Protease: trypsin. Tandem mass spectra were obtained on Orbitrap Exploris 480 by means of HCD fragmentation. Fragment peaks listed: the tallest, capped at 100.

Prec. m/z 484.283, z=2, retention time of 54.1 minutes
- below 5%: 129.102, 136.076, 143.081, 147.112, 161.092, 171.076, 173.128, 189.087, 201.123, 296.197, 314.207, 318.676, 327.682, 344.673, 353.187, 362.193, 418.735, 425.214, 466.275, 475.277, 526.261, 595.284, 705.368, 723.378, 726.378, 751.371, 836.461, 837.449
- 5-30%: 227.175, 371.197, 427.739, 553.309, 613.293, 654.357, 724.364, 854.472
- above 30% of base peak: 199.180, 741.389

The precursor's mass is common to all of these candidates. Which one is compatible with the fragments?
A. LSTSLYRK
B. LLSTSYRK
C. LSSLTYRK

Candidate B. Number of matched b and y ions: 5 for A, 11 for B and 5 for C.

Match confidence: near certain
Explained peaks: 129.102 [y1-H2O] | 136.076 [Y immonium] | 147.112 [y1] | 161.092 [ST-CO internal] | 171.076 [ST-H2O internal] | 173.128 [LS-CO internal] | 189.087 [ST internal] | 199.180 [a2] | 201.123 [LS internal] | 227.175 [b2] | 296.197 [b3-H2O] | 314.207 [b3] | 318.676 [y5-H2O++] | 327.682 [y5++] | 362.193 [y6-H2O++] | 371.197 [y6++] | 418.735 [y7-H2O++] | 427.739 [y7++] | 466.275 [y3] | 475.277 [precursor-H2O++] | 553.309 [y4] | 654.357 [y5] | 723.378 [y6-H2O] | 724.364 [y6-NH3] | 741.389 [y6] | 836.461 [y7-H2O] | 837.449 [y7-NH3] | 854.472 [y7]